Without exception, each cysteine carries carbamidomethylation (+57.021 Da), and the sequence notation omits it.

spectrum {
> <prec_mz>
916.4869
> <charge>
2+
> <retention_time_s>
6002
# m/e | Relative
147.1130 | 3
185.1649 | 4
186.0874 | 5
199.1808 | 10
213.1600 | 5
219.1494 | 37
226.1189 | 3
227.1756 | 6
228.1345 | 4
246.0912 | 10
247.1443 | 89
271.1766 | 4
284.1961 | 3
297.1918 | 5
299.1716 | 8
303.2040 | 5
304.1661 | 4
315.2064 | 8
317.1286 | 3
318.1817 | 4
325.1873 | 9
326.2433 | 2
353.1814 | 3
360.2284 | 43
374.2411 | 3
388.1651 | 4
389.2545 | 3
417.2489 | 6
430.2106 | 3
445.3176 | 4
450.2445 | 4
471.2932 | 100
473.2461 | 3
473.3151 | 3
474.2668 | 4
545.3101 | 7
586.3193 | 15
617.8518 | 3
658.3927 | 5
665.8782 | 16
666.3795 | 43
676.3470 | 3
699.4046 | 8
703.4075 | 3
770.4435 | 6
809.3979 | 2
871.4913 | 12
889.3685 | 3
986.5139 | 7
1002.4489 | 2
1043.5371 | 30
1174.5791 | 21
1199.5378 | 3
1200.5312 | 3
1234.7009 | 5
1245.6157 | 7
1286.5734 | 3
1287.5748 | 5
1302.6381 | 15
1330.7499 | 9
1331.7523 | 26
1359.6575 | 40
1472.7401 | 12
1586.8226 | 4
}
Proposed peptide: FVILGGAMGDTALDPAGVK
Est. probability: 99%
Modified residues: none; Error: +2.3 ppm; Intensity explained: 72%; Protein match: Large ribosomal subunit protein uL10 (rplJ, A1B013); Residues whose order the peaks leave open: F1-V2, G17-V18
Fragment matches:
m/z 147.1130: y1
m/z 303.2040: y3
m/z 374.2411: y4
m/z 471.2932: y5
m/z 586.3193: y6
m/z 699.4046: y7
m/z 770.4435: y8
m/z 871.4913: y9
m/z 986.5139: y10
m/z 1043.5371: y11
m/z 1174.5791: y12
m/z 1245.6157: y13
m/z 1302.6381: y14
m/z 1359.6575: y15
m/z 1472.7401: y16
m/z 247.1443: b2
m/z 360.2284: b3
m/z 473.3151: b4
m/z 658.3927: b7
m/z 219.1494: a2
m/z 445.3176: a4
m/z 185.1649: int. VI-CO
m/z 186.0874: int. GGA
m/z 199.1808: int. IL-CO
m/z 213.1600: int. VI
m/z 226.1189: int. PAG
m/z 227.1756: int. IL
m/z 228.1345: int. LGG
m/z 284.1961: int. ILG
m/z 299.1716: int. LGGA
m/z 317.1286: int. GGAM
m/z 325.1873: int. PAGV
m/z 326.2433: int. VIL

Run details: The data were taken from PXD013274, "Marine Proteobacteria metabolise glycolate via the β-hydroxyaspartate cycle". Sampled organism(s): Paracoccus denitrificans PD1222. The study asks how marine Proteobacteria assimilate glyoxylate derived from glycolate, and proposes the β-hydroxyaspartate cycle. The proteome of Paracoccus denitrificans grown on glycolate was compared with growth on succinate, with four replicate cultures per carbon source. Digestion of the proteins employed trypsin. MS/MS acquired on Q Exactive.